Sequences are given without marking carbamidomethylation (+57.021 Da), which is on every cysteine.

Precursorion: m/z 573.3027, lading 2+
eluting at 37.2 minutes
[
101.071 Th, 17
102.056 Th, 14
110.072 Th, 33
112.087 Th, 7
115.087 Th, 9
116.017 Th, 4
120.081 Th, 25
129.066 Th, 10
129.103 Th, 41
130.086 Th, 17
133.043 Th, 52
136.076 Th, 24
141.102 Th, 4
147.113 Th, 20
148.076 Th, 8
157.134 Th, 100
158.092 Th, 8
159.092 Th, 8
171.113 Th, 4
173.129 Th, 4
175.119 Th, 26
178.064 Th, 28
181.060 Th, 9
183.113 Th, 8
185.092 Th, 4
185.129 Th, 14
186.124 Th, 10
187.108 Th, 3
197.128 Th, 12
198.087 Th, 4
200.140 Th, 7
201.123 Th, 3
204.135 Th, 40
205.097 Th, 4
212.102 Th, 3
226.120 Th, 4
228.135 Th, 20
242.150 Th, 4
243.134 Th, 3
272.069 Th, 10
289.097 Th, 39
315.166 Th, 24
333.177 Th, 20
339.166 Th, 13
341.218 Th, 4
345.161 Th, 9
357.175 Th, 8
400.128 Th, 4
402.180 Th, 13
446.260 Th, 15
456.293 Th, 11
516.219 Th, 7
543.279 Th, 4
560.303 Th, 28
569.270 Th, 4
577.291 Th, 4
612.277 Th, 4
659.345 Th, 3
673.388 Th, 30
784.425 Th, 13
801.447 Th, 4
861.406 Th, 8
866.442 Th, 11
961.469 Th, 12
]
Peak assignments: y1 +K = 147.113, y2 +G = 204.135, y3 +E = 333.177, y4 +L = 446.260, y5 +N = 560.303, y6 +I = 673.388, y7 +Q = 801.447, y8 +C = 961.469, b2 +AI = 185.129, b3 +C = 345.161, y1-18 = 129.103, y1-17 = 130.086, y2-18 = 186.124, y2-17 = 187.108, y3-18 = 315.166, y5-17 = 543.279, y7-17 = 784.425, b5-17 = 569.270, a2 = 157.134, int. NLE-18 = 339.166, int. INL = 341.218, int. NLE = 357.175, int. ICQ = 402.180, imm. Q = 101.071, imm. E = 102.056, imm. C(cam) = 133.043
Rank 1: AICQINLEGK, 0.99
Formula: C48H84N14O16S; Theoretical neutral mass: 1144.5910 Da; Mass error: -0.2 ppm; Cleavages seen: 8 of 9; Species: Homo sapiens; Order taken from the database: A1-I2

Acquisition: The analysed material came from Homo sapiens. Sample details: strain: HUVEC (primary human umbilical vein endothelial cells); material: endothelial cells; treatment: interleukin 1-beta; extract: nuclear protein fraction; method: label-free DDA, Q Exactive. The fragments were produced by HCD.